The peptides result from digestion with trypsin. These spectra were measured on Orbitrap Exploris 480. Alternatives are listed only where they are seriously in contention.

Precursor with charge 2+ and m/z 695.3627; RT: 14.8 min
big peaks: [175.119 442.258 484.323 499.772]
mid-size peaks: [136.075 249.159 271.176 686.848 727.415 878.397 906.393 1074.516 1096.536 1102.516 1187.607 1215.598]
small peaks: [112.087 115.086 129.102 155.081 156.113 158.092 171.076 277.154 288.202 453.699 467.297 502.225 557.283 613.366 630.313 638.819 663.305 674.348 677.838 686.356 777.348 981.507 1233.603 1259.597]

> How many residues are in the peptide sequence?
The peptide has 11 residues.

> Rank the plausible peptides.
LYDDRNEPVLR
Assignment confidence: secure, 99%
Alternatives: none

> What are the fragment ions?
y8++ 499.77, y1+ 175.12, y7++ 442.26, y4+ 484.32, b7+ 906.39, a2+ 249.16, y9-NH3+ 1096.54, imm(Y) 136.08, b10+ 1215.60, parent-NH3++ 686.85, b9+ 1102.52, a10+ 1187.61, a7+ 878.40, y6+ 727.42, y2-NH3+ 271.18, a9+ 1074.52, y9++ 557.28, y10-NH3+ 1259.60, y8-NH3+ 981.51, b8++ 502.23, y1-NH3+ 158.09, parent-H2O++ 686.36, y5+ 613.37, b2+ 277.15, imm(R-NH3) 112.09, b5+ 663.31, y10++ 638.82, b6+ 777.35, y2+ 288.20, y4-NH3+ 467.30, b7++ 453.70

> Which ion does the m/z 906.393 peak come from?
The peak at m/z 906.393 is assigned to b7+, which represents the first 7 residues (LYDDRNE), charge 1+.